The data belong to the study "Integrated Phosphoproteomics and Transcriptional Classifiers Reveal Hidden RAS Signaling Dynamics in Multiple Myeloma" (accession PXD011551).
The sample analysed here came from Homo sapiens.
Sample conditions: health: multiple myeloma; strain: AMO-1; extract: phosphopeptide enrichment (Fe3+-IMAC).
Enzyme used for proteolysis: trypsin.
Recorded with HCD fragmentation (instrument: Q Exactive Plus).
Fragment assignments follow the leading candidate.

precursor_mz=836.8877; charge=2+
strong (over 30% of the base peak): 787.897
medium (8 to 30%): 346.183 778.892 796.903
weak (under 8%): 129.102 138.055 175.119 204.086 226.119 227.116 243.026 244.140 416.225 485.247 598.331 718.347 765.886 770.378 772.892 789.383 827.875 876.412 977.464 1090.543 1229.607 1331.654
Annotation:
- 175.119: y(1)
- 227.116: b(2)-NH3
- 244.140: b(2)
- 346.183: y(3)
- 416.225: b(4)
- 485.247: b(5)-H3PO4
- 598.331: b(6)-H3PO4
- 718.347: y(7)
- 787.897: prec-H3PO4(2+)
- 789.383: y(8)
- 827.875: prec-H2O(2+)
- 876.412: y(9)
- 977.464: y(10)
- 1090.543: y(11)
- 1229.607: b(13)-H3PO4
- 1331.654: y(14)-H3PO4
Rank 1: SRTAS[Phospho]LTSAASVDGNR
ID confidence: 95%
Lower-ranked matches: SRT[Phospho]ASLTSAASVDGNR 5%
These differ only in where the modification sits.
Modifications: phosphorylation on S5
Formula: C62H110N23O29P
Share of listed intensity explained: 81%
Source protein: Protein NDRG2 (NDRG2, Q9UN36)
Residues: 328-343
Species: Homo sapiens
Order not shown by the fragments: S1-R2, T3-A4, A10-D13, G14-N15